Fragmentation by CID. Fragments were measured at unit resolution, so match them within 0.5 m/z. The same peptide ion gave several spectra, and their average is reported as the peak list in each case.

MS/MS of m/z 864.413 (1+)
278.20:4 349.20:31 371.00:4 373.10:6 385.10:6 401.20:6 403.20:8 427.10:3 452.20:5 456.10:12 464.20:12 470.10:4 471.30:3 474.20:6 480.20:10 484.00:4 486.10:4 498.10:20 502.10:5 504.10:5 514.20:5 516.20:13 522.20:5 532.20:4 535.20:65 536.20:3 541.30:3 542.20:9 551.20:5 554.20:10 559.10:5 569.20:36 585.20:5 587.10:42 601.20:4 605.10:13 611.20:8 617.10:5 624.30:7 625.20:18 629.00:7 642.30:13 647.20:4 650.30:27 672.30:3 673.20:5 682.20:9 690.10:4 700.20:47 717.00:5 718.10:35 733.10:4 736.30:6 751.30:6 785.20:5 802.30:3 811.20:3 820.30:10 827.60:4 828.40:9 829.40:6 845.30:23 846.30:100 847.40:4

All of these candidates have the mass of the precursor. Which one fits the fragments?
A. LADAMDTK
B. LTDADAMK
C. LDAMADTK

Chosen: B (LTDADAMK).

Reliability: 99%
Interpreted peaks: y3 349.20 | y4 464.20 | b5-H2O 498.10 | b5 516.20 | y5 535.20 | y5 isotope 536.20 | b6-H2O 569.20 | b6 587.10 | y6 650.30 | b7-H2O 700.20 | prec-H2O 846.30